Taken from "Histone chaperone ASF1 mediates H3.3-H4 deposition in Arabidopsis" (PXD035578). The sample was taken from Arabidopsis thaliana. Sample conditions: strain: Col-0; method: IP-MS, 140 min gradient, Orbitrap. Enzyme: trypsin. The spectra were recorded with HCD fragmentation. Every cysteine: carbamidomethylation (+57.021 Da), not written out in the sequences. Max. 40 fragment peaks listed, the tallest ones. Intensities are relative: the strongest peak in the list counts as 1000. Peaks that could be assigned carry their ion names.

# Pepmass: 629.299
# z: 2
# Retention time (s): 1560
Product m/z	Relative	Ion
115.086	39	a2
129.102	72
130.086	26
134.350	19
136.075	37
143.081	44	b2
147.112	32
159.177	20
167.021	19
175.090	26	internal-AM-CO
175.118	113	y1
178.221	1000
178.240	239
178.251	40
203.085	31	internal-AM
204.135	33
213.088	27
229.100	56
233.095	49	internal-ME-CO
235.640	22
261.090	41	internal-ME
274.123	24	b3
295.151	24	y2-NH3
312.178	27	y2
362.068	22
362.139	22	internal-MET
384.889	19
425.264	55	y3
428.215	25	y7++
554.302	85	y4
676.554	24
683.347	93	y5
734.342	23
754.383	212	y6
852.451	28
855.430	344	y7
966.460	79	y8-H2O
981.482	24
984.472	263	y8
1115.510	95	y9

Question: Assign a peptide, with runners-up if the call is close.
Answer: AAMETAEELHR
Confidence: almost certain, 99%

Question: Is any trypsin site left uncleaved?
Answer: None present.

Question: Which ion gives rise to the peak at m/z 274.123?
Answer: That's b3 at m/z 274.123, in other words the first 3 residues (AAM), charge 1+.

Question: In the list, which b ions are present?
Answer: b2 and b3.

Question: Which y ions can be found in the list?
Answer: y1, y2, y3, y4, y5, y6, y7, y8 and y9.